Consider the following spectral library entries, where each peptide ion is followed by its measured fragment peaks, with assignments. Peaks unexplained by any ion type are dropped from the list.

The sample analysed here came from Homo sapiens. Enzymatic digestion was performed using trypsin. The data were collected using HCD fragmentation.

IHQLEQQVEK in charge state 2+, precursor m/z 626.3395
Masse 101.071 Int. 283 imm. Q
Masse 110.072 Int. 2702 imm. H
Masse 129.102 Int. 2087 y1-H2O
Masse 130.087 Int. 831 y1-NH3
Masse 147.113 Int. 2456 y1
Masse 223.156 Int. 1659 a2
Masse 251.150 Int. 9999 b2
Masse 258.146 Int. 798 y2-H2O
Masse 266.126 Int. 637 int(HQ)
Masse 276.157 Int. 969 y2
Masse 375.226 Int. 787 y3
Masse 379.210 Int. 2804 b3
Masse 439.231 Int. 317 b7^2
Masse 492.295 Int. 662 b4
Masse 503.284 Int. 334 y4
Masse 560.792 Int. 258 y9-H2O^2
Masse 569.797 Int. 9655 y9^2
Masse 617.829 Int. 1673 prec-NH3^2
Masse 621.340 Int. 388 b5
Masse 631.343 Int. 793 y5
Masse 760.384 Int. 2214 y6
Masse 873.469 Int. 4493 y7
Masse 877.457 Int. 657 b7
Masse 976.531 Int. 340 b8
Masse 983.515 Int. 1310 y8-H2O
Masse 984.503 Int. 3518 y8-NH3
Masse 1001.526 Int. 7669 y8
Masse 1105.562 Int. 309 b9
How sure: 0.99

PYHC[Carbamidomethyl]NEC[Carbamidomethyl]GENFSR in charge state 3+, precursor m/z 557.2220
Masse 102.055 Int. 2073 imm. E
Masse 110.072 Int. 3839 imm. H
Masse 120.081 Int. 1179 imm. F
Masse 133.043 Int. 2999 imm. C(cam)
Masse 159.077 Int. 782 int(GE-CO)
Masse 175.119 Int. 1827 y1
Masse 187.071 Int. 693 int(GE)
Masse 233.128 Int. 1185 a2
Masse 262.151 Int. 2346 y2
Masse 301.129 Int. 731 int(YH)
Masse 336.633 Int. 1702 b5^2
Masse 398.184 Int. 2197 b3
Masse 401.152 Int. 4519 b6^2
Masse 409.219 Int. 2684 y3
Masse 435.182 Int. 1137 y7^2
Masse 481.168 Int. 1650 b7^2
Masse 523.263 Int. 8166 y4
Masse 551.219 Int. 813 prec-H2O^3
Masse 551.546 Int. 1779 prec-NH3^3
Masse 652.305 Int. 2919 y5
Masse 672.260 Int. 1367 b5
Masse 691.317 Int. 1677 y6-H2O
Masse 692.300 Int. 1193 y6-NH3
Masse 709.327 Int. 9999 y6
Masse 784.271 Int. 795 b6-NH3
Masse 786.803 Int. 793 y12^2
Masse 801.299 Int. 3473 b6
Masse 852.332 Int. 1151 y7-NH3
Masse 869.357 Int. 4290 y7
Masse 998.399 Int. 696 y8
How sure: 0.99

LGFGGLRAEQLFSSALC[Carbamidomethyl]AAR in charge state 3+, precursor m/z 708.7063
Masse 101.071 Int. 788 imm. Q
Masse 102.056 Int. 233 imm. E
Masse 112.087 Int. 213 imm. R-NH3
Masse 120.081 Int. 9999 imm. F
Masse 133.043 Int. 438 imm. C(cam)
Masse 143.118 Int. 965 a2
Masse 158.093 Int. 426 y1-NH3
Masse 159.077 Int. 377 int(SA)
Masse 171.114 Int. 937 b2
Masse 175.119 Int. 1715 y1
Masse 207.113 Int. 412 int(FS-CO)
Masse 228.135 Int. 224 int(GGL)
Masse 232.076 Int. 209 int(C[Carbamidomethyl]A)
Masse 235.107 Int. 352 int(FS)
Masse 317.193 Int. 215 y3
Masse 477.223 Int. 1222 y4
Masse 590.309 Int. 1526 y5
Masse 661.348 Int. 1198 y6
Masse 748.378 Int. 2041 y7
Masse 817.402 Int. 373 y8-H2O
Masse 835.408 Int. 4260 y8
Masse 901.486 Int. 960 b9
Masse 903.970 Int. 876 y17^2
Masse 964.462 Int. 216 y9-H2O
Masse 977.503 Int. 639 y18^2
Masse 982.479 Int. 1836 y9
Masse 1001.549 Int. 667 a10
Masse 1006.019 Int. 1161 y19^2
Masse 1029.549 Int. 1837 b10
Masse 1095.556 Int. 438 y10
Masse 1114.645 Int. 964 a11
Masse 1142.634 Int. 746 b11
How sure: 0.99